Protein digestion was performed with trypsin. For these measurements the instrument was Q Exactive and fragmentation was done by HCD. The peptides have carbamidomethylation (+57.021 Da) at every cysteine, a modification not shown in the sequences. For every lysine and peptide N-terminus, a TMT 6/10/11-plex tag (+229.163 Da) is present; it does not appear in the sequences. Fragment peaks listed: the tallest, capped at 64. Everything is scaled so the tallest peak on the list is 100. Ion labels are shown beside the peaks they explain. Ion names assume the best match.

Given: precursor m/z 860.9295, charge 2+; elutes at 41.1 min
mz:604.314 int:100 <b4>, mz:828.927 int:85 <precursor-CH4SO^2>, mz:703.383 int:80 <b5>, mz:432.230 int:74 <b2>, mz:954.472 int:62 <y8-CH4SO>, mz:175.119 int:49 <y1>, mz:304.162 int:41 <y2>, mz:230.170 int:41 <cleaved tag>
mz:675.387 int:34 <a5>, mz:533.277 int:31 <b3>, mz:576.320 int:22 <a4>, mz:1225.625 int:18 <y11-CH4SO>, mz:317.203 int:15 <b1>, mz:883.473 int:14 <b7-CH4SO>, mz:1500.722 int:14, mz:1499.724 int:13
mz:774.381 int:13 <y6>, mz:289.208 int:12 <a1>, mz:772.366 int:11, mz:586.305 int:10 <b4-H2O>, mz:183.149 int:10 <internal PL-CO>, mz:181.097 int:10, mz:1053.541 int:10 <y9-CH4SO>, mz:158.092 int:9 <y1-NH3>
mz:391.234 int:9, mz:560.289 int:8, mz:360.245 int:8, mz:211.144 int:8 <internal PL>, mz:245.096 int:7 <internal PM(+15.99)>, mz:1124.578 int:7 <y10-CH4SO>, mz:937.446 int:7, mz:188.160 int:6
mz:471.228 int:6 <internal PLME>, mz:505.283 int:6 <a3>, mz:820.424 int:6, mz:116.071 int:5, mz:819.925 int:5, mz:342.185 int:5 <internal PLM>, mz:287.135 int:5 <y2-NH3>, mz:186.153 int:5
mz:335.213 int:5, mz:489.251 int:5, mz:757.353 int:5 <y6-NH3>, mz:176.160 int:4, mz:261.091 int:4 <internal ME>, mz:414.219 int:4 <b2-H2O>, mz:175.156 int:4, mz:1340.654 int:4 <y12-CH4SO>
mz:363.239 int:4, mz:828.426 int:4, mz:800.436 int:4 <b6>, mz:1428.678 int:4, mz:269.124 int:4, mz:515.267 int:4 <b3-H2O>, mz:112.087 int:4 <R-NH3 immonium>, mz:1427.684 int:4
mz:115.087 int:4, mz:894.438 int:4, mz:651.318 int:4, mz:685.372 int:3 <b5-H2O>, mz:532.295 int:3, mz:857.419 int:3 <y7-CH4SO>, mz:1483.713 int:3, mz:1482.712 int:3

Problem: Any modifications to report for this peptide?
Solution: Yes. What should be reported: oxidation on M7.

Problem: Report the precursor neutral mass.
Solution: From (m/z − 1.00728) × 2 we get 1719.844 Da.

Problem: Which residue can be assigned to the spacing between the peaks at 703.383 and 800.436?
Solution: Between the peaks lies a gap of 97.053, matching proline (P), for which the residue mass is 97.053.

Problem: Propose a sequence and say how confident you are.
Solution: {"SDTAVPM(+15.99)PLMEER": "near certain, 99%"}

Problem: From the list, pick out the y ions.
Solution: y1, y2 and y6.